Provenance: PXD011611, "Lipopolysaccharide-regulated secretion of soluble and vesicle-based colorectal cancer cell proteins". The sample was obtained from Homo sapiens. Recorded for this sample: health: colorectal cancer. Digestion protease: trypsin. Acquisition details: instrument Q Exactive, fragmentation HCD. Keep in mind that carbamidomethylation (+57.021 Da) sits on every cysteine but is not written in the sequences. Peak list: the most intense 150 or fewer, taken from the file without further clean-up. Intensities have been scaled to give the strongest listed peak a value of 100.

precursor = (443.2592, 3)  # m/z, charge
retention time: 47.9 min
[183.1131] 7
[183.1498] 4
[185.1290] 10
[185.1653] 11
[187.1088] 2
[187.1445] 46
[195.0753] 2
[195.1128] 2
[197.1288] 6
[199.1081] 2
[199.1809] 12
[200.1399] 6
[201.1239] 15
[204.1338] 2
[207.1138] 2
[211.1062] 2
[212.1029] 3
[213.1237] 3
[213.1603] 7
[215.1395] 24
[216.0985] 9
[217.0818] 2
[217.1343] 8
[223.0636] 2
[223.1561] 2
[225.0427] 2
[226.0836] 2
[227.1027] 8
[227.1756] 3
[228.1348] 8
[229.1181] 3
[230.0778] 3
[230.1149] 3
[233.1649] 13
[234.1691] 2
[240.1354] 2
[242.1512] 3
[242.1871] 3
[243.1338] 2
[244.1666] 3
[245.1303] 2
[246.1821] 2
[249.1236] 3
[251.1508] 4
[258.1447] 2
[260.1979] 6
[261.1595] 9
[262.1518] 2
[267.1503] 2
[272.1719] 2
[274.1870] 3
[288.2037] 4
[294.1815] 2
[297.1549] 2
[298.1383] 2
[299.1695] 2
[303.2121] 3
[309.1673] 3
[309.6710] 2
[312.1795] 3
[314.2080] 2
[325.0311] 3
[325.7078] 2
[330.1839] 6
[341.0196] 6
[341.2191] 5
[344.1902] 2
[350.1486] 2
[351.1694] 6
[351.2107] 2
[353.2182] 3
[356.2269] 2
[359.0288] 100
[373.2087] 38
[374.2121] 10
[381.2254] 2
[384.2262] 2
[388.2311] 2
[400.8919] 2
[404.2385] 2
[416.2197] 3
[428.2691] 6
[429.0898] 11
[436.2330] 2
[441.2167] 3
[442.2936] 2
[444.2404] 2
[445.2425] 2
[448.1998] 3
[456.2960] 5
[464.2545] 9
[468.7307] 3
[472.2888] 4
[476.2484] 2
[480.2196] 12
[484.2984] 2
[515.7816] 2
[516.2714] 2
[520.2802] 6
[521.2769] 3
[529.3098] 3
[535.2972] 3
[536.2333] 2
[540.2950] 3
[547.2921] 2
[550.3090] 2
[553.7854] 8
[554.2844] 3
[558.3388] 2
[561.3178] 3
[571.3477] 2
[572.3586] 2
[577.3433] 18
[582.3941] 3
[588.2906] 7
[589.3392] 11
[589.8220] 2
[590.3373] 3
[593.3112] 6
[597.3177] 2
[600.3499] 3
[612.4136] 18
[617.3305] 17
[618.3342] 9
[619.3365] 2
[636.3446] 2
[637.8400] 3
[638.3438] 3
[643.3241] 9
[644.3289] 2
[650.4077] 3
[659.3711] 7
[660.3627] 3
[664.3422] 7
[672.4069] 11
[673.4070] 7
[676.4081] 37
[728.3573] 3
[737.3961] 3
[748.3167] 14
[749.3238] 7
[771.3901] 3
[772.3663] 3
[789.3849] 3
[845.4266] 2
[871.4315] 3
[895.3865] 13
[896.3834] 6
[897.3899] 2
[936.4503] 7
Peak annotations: 187.1088 is y3^2+, 242.1871 is b2, 258.1447 is y2-H2O, 309.1673 is y5^2+, 309.6710 is y5^2+ isotope, 356.2269 is b6^2+, 373.2087 is y3, 374.2121 is y3 isotope, 520.2802 is y4, 582.3941 is b5, 617.3305 is y5, 618.3342 is y5 isotope, 619.3365 is y5 2nd isotope, 728.3573 is y6-H2O
Proposed peptide: LKVQLEPFPEK
Estimated probability: 90%
Molecular formula: C63H102N14O17 | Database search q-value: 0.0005 | From protein: Deoxyguanosine kinase, mitochondrial (DGUOK, Q16854) | Location: 119-129 | Measured neutral mass: 1326.756 Da | Residues whose order the peaks leave open: L1-K2, V3-L5, P9-K11